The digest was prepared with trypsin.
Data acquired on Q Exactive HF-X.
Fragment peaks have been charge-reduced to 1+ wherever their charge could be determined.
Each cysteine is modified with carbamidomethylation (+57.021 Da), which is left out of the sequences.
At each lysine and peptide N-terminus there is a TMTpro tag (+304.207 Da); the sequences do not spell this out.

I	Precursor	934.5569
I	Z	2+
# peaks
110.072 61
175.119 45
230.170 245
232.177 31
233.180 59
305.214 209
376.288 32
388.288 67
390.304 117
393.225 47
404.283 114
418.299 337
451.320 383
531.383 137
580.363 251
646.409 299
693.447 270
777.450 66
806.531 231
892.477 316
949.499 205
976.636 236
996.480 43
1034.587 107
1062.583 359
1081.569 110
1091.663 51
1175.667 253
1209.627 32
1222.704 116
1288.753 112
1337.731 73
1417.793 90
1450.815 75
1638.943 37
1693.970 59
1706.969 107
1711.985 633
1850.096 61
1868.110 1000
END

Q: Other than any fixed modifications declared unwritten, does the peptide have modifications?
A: No, nothing to report.

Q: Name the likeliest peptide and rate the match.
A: LLDMDGIIIEK, 99%

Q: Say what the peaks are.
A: whole tag = 305.214, a1 = 390.304, b1 = 418.299, y1 = 451.320, b2 = 531.383, y2 = 580.363, b3 = 646.409, y3 = 693.447, b4 = 777.450, y4 = 806.531, b5 = 892.477, b6 = 949.499, y6 = 976.636, a7 = 1034.587, b7 = 1062.583, y7 = 1091.663, b8 = 1175.667, y8 = 1222.704, b9 = 1288.753, y9 = 1337.731, b10 = 1417.793, y10 = 1450.815, prec = 1868.110

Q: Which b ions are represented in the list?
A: b1, b2, b3, b4, b5, b6, b7, b8, b9 and b10.

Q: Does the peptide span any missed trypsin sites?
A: No site was missed.

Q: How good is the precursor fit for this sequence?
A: The m/z should be 934.5566 in theory, so the error is +0.4 ppm.

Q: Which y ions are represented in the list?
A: y1, y2, y3, y4, y6, y7, y8, y9 and y10.